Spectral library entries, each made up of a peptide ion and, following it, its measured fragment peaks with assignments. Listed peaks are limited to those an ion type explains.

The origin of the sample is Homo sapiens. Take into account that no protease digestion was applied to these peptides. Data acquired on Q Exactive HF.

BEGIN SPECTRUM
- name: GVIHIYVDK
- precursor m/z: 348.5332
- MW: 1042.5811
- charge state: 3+
peak_mz | Rel. Int. | ion
74.060 | 58 | y(1)^2+
84.081 | 299 | imm. K-NH3
86.097 | 560 | imm. L/I
101.107 | 30 | imm. K
110.071 | 362 | imm. H
129.102 | 1000 | a(2)
130.086 | 102 | y(1)-NH3
136.075 | 99 | imm. Y
147.113 | 153 | y(1)
157.097 | 49 | b(2)
223.154 | 146 | int. IH-CO
249.157 | 27 | int. IY-CO
251.149 | 269 | int. IH
262.139 | 115 | y(2)
263.136 | 30 | int. YV
277.155 | 80 | int. IY
361.206 | 74 | y(3)
364.232 | 70 | int. IHI
387.711 | 176 | y(6)^2+
414.213 | 41 | int. HIY
524.269 | 78 | y(4)
637.351 | 111 | y(5)
END SPECTRUM
Match probability: 99%